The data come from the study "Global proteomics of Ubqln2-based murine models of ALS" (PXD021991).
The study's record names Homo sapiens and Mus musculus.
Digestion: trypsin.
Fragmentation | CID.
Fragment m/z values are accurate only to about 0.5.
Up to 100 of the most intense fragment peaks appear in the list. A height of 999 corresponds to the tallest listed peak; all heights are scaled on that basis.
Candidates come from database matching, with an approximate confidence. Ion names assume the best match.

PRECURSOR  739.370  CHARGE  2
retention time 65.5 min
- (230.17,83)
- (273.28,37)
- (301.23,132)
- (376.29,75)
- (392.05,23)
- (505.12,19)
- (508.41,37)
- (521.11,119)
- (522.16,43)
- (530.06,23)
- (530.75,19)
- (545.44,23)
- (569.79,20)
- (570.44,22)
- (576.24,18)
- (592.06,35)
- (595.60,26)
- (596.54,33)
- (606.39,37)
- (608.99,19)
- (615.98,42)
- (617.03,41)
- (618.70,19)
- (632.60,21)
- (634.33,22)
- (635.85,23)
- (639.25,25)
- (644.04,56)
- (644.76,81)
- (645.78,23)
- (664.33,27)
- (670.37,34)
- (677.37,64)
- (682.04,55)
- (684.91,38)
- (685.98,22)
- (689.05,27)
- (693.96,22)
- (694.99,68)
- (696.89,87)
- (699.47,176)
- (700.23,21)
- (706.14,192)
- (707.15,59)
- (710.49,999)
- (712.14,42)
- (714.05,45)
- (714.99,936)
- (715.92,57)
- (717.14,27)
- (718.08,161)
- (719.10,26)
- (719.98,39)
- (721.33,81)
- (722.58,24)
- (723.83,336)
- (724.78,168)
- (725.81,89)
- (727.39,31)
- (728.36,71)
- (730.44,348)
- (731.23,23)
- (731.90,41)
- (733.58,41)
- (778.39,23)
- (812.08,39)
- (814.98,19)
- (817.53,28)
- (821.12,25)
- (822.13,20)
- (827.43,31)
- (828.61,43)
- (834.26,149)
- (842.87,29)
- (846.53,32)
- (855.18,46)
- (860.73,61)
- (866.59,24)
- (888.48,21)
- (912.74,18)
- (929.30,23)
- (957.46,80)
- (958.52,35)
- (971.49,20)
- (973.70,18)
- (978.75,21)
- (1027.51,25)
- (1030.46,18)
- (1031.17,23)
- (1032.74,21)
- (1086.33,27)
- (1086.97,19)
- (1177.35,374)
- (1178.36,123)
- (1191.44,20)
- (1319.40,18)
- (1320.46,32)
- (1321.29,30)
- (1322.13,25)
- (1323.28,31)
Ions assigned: 392.05 is y3 +C[Carbamidomethyl]GR, 521.11 is y4 +E, 834.26 is y7 +PTD, 1177.35 is y10 +PFV, 301.23 is b1 +[TMT6plex]-A, 545.44 is b3 +PF, 957.46 is b7, 273.28 is a1, 730.44 is parent-H2O^2+, 522.16 is y4 iso1, 958.52 is b7 iso1, 1178.36 is y10 iso1
Interpretation: [TMT6plex]-APFVPTDEC[Carbamidomethyl]GR
Reliability: very likely
Molecular formula: C61[13C]4H101N16[15N]O20S; Bonds covered: 5 of 10; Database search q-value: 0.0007; Neutral mass: 1476.725 Da; Order taken from the database: P2-F3, P5-D7, C9-R11